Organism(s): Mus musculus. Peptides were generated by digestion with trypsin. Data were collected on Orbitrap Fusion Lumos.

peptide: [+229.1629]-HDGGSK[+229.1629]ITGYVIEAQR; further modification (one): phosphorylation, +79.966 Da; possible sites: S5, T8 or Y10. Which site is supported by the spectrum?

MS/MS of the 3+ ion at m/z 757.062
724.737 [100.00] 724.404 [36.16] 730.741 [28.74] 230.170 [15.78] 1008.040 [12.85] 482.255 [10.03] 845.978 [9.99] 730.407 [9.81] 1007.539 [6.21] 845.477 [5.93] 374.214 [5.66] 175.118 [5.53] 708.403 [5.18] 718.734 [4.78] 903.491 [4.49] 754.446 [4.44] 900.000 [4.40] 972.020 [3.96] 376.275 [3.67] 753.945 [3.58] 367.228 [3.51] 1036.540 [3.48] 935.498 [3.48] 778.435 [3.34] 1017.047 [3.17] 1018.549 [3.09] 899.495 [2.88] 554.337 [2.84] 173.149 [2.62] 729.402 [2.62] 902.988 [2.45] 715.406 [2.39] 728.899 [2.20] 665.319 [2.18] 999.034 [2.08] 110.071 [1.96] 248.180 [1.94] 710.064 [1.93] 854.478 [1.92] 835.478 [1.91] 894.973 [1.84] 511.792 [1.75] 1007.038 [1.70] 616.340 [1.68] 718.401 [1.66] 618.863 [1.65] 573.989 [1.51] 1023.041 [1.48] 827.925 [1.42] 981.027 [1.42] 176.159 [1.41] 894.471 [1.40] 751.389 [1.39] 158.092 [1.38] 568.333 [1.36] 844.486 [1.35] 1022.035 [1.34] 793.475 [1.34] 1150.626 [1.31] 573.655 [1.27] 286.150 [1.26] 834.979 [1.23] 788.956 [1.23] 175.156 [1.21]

The evidence from y11++ at 753.945 and y9 at 1036.540 fits S5 and not T8. The assignment to S5 agrees with y11++ at 753.945, y8 at 935.498 and y9 at 1036.540, while the assignment to Y10 does not. The modified residue is S5: [+229.1629]-HDGGS[+79.9663]K[+229.1629]ITGYVIEAQR.

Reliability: almost certain, 99%
Peak assignments:
m/z 110.07: Imm-H
m/z 158.09: y1-NH3
m/z 175.12: y1
m/z 230.17: tag ion
m/z 286.15: y2-NH3
m/z 367.23: b1
m/z 374.21: y3
m/z 482.26: b2
m/z 511.79: b6-H3PO4++
m/z 568.33: b7-H3PO4++
m/z 616.34: y5
m/z 618.86: b8-H3PO4++
m/z 665.32: b5-H3PO4
m/z 715.41: y6
m/z 724.40: precursor-H3PO4+++
m/z 728.90: b10-H3PO4++
m/z 729.40: b10-H3PO4++ isotope
m/z 751.39: precursor-NH3+++
m/z 753.95: y11++
m/z 754.45: y11++ isotope
m/z 778.44: b11-H3PO4++
m/z 834.98: b12-H3PO4++
m/z 835.48: b12-H3PO4++ isotope
m/z 845.48: y14-H3PO4++
m/z 845.98: y14-H3PO4++ isotope
m/z 894.47: y14++
m/z 894.97: y14++ isotope
m/z 899.50: b13-H3PO4++
m/z 900.00: b13-H3PO4++ isotope
m/z 902.99: y15-H3PO4++
m/z 903.49: y15-H3PO4++ isotope
m/z 935.50: y8
m/z 1036.54: y9